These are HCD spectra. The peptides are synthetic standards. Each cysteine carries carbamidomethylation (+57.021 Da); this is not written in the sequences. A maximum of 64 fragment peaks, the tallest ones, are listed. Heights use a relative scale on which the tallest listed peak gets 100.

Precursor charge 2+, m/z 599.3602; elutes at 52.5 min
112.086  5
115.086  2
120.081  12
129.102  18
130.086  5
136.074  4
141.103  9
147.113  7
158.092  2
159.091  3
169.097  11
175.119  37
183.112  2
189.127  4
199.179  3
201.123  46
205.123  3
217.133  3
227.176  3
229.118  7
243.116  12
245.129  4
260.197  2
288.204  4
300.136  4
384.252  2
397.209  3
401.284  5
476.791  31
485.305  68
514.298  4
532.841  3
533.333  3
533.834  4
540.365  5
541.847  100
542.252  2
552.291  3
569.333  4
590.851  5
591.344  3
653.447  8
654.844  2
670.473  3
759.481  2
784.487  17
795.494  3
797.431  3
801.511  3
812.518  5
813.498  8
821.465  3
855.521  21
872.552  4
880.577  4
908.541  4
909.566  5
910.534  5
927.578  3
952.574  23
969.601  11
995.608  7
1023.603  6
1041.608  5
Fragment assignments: 175.119 y1; 288.204 y2; 401.284 y3; 670.473 y5; 801.511 y6; 872.552 y7; 969.601 y8; 485.305 y8(2+); 541.847 y9(2+); 229.118 b2; 397.209 b4; 797.431 b7; 1023.603 b9; 158.092 y1-NH3; 540.365 y4-NH3; 653.447 y5-NH3; 784.487 y6-NH3; 855.521 y7-NH3; 952.574 y8-NH3; 476.791 y8-NH3(2+); 533.333 y9-NH3(2+); 201.123 a2; 995.608 a9; 590.851 precursor-NH3(2+); 141.103 internal PA-CO; 169.097 internal PA; 199.179 internal LL-CO; 227.176 internal LL; 300.136 internal PAM; 112.086 immonium R-NH3; 533.834 y9-NH3(2+) isotope
First choice: DLPAMLRLLR, probability 99%
Modifications: none
Calculated monoisotopic mass: 1196.7063 Da
Explained intensity: 75%
Backbone bonds with an ion: 8 of 9
Residues whose order the peaks leave open: L6-R7